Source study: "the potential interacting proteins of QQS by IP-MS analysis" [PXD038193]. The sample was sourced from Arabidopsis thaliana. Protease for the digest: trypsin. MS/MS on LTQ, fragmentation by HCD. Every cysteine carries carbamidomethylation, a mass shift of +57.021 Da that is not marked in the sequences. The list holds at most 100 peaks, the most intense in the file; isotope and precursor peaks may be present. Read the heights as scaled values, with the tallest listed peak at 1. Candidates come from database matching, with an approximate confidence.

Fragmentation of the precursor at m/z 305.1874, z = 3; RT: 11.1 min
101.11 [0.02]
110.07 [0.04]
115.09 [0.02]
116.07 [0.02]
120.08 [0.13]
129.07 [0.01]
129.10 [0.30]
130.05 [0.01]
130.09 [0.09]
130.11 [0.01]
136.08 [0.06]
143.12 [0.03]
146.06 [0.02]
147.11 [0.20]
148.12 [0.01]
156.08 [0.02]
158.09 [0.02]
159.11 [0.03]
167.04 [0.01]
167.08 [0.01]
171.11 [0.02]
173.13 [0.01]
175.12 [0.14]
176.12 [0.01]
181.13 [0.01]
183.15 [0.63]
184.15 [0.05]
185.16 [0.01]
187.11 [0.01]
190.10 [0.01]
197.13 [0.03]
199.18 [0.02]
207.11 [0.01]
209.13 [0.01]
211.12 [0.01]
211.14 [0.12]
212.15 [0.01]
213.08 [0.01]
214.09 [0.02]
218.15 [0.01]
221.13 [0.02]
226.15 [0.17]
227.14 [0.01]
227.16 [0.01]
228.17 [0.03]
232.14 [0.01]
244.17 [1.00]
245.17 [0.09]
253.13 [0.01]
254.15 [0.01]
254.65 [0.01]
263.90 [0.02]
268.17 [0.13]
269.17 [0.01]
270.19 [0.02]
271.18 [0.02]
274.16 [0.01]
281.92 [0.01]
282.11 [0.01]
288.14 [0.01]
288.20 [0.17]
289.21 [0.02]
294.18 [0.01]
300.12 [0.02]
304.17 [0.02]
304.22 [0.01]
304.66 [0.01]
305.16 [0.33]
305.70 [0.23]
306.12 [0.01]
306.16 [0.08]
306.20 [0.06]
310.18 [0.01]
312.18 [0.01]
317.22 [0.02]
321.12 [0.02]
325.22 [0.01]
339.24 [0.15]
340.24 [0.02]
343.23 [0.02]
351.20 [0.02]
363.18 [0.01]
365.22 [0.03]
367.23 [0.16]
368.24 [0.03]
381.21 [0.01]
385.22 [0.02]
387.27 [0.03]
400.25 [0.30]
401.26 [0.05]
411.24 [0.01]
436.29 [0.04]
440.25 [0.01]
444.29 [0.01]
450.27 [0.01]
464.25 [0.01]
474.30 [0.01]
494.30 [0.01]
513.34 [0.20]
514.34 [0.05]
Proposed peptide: KVPDSVIR, probability 0.90
Calculated mass: 912.5393 Da
Error: +1.2 ppm
Matched intensity: 10%
Backbone bonds with an ion: 6 of 7
Residues the ladder does not order: K1-V2
Ion assignments:
101.11 a1
158.09 y1-NH3
175.12 y1
176.12 y1 13C
211.14 b2-NH3
212.15 b2-NH3 13C
228.17 b2
270.19 y2-H2O
271.18 y2-NH3
288.20 y2
289.21 y2 13C
325.22 b3
387.27 y3
440.25 b4
474.30 y4